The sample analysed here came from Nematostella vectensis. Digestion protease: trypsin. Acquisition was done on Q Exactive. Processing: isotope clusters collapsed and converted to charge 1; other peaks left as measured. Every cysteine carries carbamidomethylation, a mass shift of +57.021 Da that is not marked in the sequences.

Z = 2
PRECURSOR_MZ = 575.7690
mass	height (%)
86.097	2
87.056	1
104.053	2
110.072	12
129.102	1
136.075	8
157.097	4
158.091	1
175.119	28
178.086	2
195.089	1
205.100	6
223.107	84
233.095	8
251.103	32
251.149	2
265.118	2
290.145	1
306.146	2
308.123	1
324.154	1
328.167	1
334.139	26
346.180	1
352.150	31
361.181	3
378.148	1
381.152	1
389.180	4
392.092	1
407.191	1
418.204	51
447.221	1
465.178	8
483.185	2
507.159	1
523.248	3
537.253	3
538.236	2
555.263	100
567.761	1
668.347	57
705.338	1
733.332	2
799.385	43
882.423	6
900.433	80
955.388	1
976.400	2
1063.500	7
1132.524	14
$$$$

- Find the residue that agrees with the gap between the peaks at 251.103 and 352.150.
  Gap of 101.047 observed, consistent with residue mass 101.048 for threonine (T).

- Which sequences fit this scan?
  SYTMLHGADR, firm

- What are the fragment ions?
  175.119 = y1; 290.145 = y2; 361.181 = y3; 418.204 = y4; 555.263 = y5; 668.347 = y6; 799.385 = y7; 900.433 = y8; 1063.500 = y9; 251.103 = b2; 352.150 = b3; 483.185 = b4; 733.332 = b6; 158.091 = y1-NH3; 537.253 = y5-H2O; 538.236 = y5-NH3; 882.423 = y8-H2O; 523.248 = y9-H2O^2; 233.095 = b2-H2O; 334.139 = b3-H2O; 465.178 = b4-H2O; 223.107 = a2; 324.154 = a3; 705.338 = a6; 195.089 = int(HG); 251.149 = int(LH); 265.118 = int(YT); 328.167 = int(TML-H2O); 346.180 = int(TML); 381.152 = int(HGAD); 86.097 = imm(L/I); 104.053 = imm(M); 110.072 = imm(H); 136.075 = imm(Y)

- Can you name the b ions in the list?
  b2, b3, b4 and b6.

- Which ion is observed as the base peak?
  The annotation at m/z 555.263 is y5, which stands for the last 5 residues (HGADR), charge 1+.